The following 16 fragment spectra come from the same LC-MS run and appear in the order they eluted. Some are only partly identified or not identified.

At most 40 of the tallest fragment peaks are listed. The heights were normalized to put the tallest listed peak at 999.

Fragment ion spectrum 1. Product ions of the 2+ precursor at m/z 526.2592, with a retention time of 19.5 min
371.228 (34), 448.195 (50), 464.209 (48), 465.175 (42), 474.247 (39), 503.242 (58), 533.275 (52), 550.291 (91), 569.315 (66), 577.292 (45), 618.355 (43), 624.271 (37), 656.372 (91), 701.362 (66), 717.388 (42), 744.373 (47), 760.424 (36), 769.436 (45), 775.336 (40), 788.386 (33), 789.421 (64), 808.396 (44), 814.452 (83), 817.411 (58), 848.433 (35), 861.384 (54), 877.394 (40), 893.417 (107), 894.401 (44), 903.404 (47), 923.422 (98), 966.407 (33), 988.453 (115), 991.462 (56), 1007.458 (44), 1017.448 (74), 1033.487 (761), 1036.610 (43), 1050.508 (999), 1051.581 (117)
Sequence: KDLANDGYR
Estimated probability: 0.70
Peak annotations: 624.27 = y5 | 808.40 = y7 | 877.39 = b8 | 923.42 = y8

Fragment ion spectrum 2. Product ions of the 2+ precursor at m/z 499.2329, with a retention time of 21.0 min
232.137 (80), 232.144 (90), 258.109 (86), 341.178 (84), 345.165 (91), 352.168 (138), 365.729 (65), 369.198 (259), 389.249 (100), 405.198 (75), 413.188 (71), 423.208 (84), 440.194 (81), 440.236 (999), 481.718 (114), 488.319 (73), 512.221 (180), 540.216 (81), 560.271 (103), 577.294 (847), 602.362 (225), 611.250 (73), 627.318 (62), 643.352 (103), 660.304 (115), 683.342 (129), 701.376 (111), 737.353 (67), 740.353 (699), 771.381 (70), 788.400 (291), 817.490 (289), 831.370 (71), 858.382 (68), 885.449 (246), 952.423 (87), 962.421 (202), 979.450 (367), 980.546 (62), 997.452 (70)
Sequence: EQYHAHGR
Estimated probability: 0.99
Peak annotations: 232.14 = y2 | 258.11 = b2 | 352.17 = y3-NH3 | 369.20 = y3 | 423.21 = y4-NH3 | 440.24 = y4 | 540.22 = b4-H2O | 560.27 = y5-NH3 | 577.29 = y5 | 611.25 = b5-H2O | 740.35 = y6 | 997.45 = precursor

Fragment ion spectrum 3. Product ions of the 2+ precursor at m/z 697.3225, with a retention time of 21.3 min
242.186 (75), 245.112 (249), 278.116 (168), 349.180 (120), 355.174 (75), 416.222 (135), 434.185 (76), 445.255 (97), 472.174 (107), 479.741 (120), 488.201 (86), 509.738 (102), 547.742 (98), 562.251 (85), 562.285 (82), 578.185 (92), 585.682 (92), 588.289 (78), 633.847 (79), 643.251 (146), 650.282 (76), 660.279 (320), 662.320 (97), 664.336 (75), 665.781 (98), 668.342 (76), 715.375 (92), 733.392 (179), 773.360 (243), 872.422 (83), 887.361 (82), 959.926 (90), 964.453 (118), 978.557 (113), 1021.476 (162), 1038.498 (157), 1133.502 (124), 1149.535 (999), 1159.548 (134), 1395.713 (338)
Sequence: GGYVLKDC(+57.02)AGQPE
Estimated probability: 0.90
Peak annotations: 245.11 = y2 | 278.12 = b3 | 643.25 = y6-H2O | 715.38 = b7-H2O | 733.39 = b7 | 887.36 = y8-NH3 | 964.45 = b9 | 1021.48 = b10 | 1149.54 = b11

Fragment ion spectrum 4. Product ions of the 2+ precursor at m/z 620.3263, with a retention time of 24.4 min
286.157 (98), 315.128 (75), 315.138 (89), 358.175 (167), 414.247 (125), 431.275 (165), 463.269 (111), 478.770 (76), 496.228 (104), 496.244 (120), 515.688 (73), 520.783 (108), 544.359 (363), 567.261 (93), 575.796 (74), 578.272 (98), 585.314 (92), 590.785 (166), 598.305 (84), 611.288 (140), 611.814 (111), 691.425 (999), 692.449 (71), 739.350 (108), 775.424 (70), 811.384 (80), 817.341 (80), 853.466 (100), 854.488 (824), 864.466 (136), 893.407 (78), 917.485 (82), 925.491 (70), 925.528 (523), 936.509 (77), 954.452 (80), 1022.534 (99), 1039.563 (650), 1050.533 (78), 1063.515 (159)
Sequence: AENAYFIKQR
Estimated probability: 0.99
Peak annotations: 315.13 = b3 | 414.25 = y3-NH3 | 431.28 = y3 | 463.27 = y7++ | 544.36 = y4 | 575.80 = y9-H2O++ | 611.81 = precursor-NH3++ | 691.43 = y5 | 854.49 = y6 | 925.53 = y7 | 1022.53 = y8-NH3 | 1039.56 = y8

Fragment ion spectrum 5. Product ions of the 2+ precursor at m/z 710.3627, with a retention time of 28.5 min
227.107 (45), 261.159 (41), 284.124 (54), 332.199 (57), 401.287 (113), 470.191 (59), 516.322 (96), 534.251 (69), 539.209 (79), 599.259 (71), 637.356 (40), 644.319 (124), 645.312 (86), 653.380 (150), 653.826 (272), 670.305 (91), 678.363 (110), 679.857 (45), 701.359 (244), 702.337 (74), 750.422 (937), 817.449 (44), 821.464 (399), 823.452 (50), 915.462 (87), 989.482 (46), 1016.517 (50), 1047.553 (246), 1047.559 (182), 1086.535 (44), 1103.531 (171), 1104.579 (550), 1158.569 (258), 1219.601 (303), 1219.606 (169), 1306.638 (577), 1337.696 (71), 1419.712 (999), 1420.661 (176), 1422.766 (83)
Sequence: ISDGPEAPHDILR
Estimated probability: 0.99
Peak annotations: 284.12 = internal-GPE | 401.29 = y3 | 645.31 = y12-NH3++ | 653.38 = y5 | 653.83 = y12++ | 670.31 = b7 | 701.36 = precursor-H2O++ | 750.42 = y6 | 821.46 = y7 | 1047.56 = y9 | 1104.58 = y10 | 1219.61 = y11 | 1306.64 = y12

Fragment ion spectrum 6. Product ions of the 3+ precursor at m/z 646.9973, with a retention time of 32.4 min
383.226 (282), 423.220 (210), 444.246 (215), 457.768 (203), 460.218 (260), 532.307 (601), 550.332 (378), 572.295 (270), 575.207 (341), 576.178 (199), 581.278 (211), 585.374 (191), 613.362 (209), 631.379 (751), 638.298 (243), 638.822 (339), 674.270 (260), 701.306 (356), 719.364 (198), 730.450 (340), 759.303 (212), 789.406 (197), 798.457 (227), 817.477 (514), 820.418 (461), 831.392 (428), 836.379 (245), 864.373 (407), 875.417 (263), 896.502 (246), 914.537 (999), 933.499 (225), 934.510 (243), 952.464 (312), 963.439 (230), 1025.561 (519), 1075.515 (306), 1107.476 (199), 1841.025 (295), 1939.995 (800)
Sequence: QIVLNC(+57.02)GEE(-18.01)PSVVANTVK
Estimated probability: 0.20
Alternatives: QIVLNC(+57.02)GE(-18.01)EPSVVANTVK [0.15]
The peaks do not settle the modification site.
Peak annotations under the best match: 383.23 = internal-PSVV | 444.25 = y4-NH3 | 457.77 = y9++ | 532.31 = y5 | 550.33 = b5-H2O | 613.36 = y6-H2O | 631.38 = y6 | 730.45 = y7 | 817.48 = y8 | 914.54 = y9 | 1025.56 = y10

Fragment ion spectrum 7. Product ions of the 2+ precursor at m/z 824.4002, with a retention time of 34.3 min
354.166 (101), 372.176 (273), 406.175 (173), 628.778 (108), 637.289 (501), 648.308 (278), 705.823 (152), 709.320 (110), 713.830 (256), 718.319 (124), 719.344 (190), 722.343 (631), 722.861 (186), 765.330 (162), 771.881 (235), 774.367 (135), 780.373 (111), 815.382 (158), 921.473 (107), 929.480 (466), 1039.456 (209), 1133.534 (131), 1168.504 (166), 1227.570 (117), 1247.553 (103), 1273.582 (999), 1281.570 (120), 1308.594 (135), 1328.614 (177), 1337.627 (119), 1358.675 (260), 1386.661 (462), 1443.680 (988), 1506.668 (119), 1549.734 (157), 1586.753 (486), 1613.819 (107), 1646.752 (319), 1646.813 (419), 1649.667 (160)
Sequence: DQFTRAPLDNDIGVS
Estimated probability: 0.99
Peak annotations: 628.78 = b11-NH3++ | 637.29 = b11++ | 648.31 = b5 | 713.83 = b13-NH3++ | 719.34 = b6 | 722.34 = b13++ | 771.88 = b14++ | 929.48 = b8 | 1273.58 = b11 | 1386.66 = b12 | 1443.68 = b13

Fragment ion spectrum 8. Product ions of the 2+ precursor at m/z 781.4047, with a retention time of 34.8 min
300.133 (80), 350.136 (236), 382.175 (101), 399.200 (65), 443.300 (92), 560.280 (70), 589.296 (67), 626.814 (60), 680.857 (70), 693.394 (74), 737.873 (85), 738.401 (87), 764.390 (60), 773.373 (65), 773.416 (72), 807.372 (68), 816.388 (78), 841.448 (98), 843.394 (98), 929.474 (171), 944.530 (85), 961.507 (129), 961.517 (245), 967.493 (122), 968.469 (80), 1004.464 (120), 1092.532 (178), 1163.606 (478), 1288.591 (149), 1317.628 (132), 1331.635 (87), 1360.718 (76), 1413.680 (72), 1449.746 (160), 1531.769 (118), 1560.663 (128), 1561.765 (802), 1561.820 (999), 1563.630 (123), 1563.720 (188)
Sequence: GQNVPVVFFNKEPS
Estimated probability: 0.70
Peak annotations: 300.13 = b3 | 382.18 = b4-NH3 | 399.20 = b4 | 841.45 = b8 | 967.49 = y8 | 1163.61 = y10

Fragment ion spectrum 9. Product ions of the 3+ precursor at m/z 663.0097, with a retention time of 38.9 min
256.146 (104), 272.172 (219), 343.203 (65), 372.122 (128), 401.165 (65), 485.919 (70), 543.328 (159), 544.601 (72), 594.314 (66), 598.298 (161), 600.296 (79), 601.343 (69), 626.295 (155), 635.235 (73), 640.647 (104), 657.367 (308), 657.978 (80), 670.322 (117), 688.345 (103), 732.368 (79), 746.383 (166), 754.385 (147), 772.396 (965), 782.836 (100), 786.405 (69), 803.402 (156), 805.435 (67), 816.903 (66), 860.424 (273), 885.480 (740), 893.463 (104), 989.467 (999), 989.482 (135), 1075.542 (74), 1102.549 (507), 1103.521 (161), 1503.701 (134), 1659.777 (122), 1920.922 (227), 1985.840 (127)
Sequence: LAREEFGGELIDGGPWLK
Estimated probability: 0.90
Peak annotations: 543.33 = y4 | 657.37 = y6 | 746.38 = b6 | 754.39 = y7-H2O | 772.40 = y7 | 803.40 = b7 | 860.42 = b8 | 885.48 = y8 | 989.47 = b9 | 1102.55 = b10

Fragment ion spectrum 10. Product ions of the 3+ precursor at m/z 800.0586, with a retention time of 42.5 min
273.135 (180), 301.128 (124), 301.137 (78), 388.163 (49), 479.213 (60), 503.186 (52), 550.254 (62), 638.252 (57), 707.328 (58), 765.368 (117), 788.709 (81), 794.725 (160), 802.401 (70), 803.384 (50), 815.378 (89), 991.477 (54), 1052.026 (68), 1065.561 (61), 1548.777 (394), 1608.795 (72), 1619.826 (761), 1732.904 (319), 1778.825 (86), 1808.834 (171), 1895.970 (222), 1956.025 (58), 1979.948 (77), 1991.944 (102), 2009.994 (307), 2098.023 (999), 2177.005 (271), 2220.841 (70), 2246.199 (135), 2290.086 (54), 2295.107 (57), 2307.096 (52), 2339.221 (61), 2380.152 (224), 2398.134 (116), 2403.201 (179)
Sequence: NWSDYIAPDTVANFEKETGIK
Estimated probability: 0.90
Peak annotations: 273.14 = a2 | 301.13 = b2 | 388.16 = b3 | 479.21 = internal-SDYI | 503.19 = b4 | 1065.56 = y9 | 1548.78 = y14 | 1619.83 = y15 | 1732.90 = y16 | 1895.97 = y17 | 2098.02 = y19 | 2398.13 = precursor

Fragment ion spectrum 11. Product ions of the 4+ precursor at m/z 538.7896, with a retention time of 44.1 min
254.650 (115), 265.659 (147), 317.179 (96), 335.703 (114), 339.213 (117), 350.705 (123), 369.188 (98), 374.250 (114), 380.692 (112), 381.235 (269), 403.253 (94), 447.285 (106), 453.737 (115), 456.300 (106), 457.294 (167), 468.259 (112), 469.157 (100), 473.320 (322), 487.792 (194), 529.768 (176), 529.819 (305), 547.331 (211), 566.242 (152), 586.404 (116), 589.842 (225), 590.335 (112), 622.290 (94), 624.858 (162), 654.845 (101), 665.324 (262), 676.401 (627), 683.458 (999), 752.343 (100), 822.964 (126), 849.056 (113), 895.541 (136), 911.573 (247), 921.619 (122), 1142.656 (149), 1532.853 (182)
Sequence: TIEEFNAVAHELDPIVAKR
Estimated probability: 0.90
Peak annotations: 374.25 = y3 | 447.29 = y8-H2O++ | 473.32 = y4 | 586.40 = y5 | 624.86 = y11++ | 683.46 = y6 | 911.57 = y8 | 1532.85 = y14

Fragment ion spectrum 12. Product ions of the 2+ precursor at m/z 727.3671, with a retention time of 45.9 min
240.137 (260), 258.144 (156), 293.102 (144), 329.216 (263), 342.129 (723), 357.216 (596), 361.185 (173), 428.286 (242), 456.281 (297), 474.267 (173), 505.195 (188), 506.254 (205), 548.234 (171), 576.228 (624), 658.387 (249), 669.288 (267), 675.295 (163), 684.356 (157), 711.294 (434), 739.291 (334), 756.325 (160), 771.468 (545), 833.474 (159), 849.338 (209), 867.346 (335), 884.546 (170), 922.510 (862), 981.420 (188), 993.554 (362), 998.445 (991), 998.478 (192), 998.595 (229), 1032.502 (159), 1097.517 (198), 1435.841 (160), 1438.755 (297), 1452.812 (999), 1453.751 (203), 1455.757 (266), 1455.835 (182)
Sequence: GSLVVPEDYAYQL
Estimated probability: 0.60
Peak annotations: 240.14 = b3-H2O | 258.14 = b3 | 329.22 = a4 | 342.13 = internal-PED | 357.22 = b4 | 428.29 = a5 | 456.28 = b5 | 505.20 = internal-PEDY | 576.23 = internal-PEDYA | 739.29 = internal-PEDYAY | 981.42 = y8-NH3 | 998.45 = y8 | 1097.52 = y9

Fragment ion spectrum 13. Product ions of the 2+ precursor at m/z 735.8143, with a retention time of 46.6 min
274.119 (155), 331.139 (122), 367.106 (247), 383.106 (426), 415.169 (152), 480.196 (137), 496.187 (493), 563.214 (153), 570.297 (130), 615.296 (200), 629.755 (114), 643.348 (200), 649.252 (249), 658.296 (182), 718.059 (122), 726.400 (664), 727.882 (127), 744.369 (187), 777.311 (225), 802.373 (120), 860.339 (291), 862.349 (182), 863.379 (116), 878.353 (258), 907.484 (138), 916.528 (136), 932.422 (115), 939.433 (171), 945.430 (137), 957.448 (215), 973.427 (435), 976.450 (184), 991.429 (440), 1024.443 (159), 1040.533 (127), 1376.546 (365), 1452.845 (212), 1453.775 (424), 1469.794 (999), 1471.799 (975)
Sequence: SDLM(+15.99)GEQTILC(+57.02)GM
Estimated probability: 0.90
Peak annotations: 367.11 = y3 | 480.20 = y4 | 649.25 = b6 | 777.31 = b7 | 860.34 = b8-H2O | 878.35 = b8 | 973.43 = b9-H2O | 991.43 = b9

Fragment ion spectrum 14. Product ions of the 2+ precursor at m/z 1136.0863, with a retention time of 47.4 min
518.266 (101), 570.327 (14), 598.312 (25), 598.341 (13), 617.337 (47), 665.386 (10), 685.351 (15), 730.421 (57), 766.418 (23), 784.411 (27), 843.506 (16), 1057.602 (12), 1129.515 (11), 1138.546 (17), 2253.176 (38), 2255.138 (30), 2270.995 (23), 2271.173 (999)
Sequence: LQDAGLSVSDIDDVILVGGQTR
Estimated probability: 0.90
Peak annotations: 518.27 = y5 | 570.33 = a6 | 598.31 = b6 | 617.34 = y6 | 685.35 = b7 | 730.42 = y7 | 766.42 = b8-H2O | 784.41 = b8 | 843.51 = y8 | 1057.60 = y10 | 2271.17 = precursor

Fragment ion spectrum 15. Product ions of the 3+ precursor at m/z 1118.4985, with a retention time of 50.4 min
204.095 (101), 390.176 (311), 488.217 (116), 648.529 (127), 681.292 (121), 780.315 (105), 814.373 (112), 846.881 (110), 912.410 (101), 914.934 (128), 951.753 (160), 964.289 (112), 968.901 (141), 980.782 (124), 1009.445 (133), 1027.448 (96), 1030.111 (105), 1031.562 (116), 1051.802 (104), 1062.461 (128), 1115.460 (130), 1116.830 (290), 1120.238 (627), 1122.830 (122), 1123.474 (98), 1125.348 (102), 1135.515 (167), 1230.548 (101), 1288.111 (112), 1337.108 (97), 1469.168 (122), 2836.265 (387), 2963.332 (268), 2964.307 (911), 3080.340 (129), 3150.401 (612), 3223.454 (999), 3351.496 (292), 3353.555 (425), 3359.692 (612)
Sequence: VMAADYENQLDEFSLDAPIVAHENYQWAN
Estimated probability: 0.90
Peak annotations: 204.10 = y2 | 390.18 = y3 | 488.22 = b5 | 681.29 = y5 | 780.32 = b7 | 814.37 = y14++ | 1115.46 = y9-NH3 | 1135.52 = b10 | 1337.11 = b24++ | 2836.27 = b25 | 2963.33 = y25-H2O | 2964.31 = b26 | 3150.40 = b27

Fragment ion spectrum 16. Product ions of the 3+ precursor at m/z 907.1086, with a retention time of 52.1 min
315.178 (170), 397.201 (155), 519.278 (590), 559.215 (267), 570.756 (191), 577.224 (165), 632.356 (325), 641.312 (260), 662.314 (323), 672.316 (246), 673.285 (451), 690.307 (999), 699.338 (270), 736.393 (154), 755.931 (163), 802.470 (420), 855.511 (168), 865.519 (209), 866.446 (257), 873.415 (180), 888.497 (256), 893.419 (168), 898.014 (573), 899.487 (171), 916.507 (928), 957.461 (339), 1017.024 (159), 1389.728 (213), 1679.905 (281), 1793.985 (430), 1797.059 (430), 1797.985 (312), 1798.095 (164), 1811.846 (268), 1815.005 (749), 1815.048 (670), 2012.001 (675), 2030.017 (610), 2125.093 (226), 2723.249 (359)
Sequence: ENN(+0.98)FALPAVNC(+57.02)VGTDSINAVLETAAK
Estimated probability: 0.45
Alternatives: EN(+0.98)NFALPAVNC(+57.02)VGTDSINAVLETAAK [0.40]
The peaks do not settle the modification site.
Peak annotations under the best match: 519.28 = y5 | 559.22 = b5-H2O | 577.22 = b5 | 632.36 = y6 | 662.31 = a6 | 673.29 = b6-NH3 | 690.31 = b6 | 736.39 = y15-NH3++ | 802.47 = y8 | 873.42 = y17-NH3++ | 899.49 = y9-NH3 | 916.51 = y9 | 957.46 = b9 | 1389.73 = y14 | 2012.00 = y20-H2O | 2030.02 = y20 | 2125.09 = y21-H2O

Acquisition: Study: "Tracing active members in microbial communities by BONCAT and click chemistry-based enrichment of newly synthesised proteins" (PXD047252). Species listed for the study: Saccharomyces cerevisiae and Escherichia coli str. K-12 substr. W3110. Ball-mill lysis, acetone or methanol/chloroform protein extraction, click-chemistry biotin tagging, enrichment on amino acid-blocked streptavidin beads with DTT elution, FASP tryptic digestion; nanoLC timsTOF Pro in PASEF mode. Sample details: extract: newly synthesised protein eluate (amino acid-blocked streptavidin beads). The peptides result from digestion with trypsin. Spectrometer: Bruker Daltonics timsTOF series.